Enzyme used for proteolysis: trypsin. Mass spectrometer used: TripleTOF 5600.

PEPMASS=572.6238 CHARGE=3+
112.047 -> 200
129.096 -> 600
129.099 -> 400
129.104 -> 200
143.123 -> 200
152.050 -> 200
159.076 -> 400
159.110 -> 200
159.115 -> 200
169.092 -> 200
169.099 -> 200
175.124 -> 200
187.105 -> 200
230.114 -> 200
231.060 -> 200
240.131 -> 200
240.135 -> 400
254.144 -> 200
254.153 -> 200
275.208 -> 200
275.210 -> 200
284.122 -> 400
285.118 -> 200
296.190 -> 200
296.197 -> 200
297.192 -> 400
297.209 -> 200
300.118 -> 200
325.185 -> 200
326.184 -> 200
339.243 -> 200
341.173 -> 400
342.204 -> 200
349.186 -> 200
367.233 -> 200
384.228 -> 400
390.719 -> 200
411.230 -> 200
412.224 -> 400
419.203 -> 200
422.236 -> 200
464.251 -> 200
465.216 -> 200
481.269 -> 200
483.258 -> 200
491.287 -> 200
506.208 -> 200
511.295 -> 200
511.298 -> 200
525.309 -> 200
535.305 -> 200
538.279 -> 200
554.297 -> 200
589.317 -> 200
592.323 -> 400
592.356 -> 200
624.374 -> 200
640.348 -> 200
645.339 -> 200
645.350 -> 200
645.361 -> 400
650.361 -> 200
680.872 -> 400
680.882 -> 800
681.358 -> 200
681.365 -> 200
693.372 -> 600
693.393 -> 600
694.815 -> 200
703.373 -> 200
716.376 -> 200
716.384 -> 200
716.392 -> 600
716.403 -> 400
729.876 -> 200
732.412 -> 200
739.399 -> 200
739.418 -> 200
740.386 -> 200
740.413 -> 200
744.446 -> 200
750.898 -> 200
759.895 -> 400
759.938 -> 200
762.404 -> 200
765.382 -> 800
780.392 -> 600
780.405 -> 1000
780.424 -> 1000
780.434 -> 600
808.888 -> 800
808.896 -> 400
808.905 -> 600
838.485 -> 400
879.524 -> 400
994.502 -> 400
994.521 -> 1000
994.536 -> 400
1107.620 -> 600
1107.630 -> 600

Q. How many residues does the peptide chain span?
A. Its length is 16 residues.

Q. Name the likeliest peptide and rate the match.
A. VSAAS[+79.9663]LLDVSTTTDKK (near certain)

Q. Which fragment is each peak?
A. 275.208 is y2, 491.287 is y4, 592.323 is y5, 693.372 is y6, 780.405 is y7, 994.502 is y9, 554.297 is y10²⁺, 765.382 is y14²⁺, 808.896 is y15²⁺, 187.105 is b2, 762.404 is y7-H2O, 645.350 is y12-H3PO4²⁺, 680.872 is y13-H3PO4²⁺, 716.392 is y14-H3PO4²⁺, 759.895 is y15-H3PO4²⁺, 169.099 is b2-H2O, 240.135 is b3-H2O, 511.295 is b6-H3PO4, 624.374 is b7-H3PO4, 739.399 is b8-H3PO4, 159.115 is a2, 230.114 is int(SAA), 342.204 is int(LLD)

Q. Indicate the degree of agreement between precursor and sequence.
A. Calculated m/z 572.6203 implies an error of +6.1 ppm.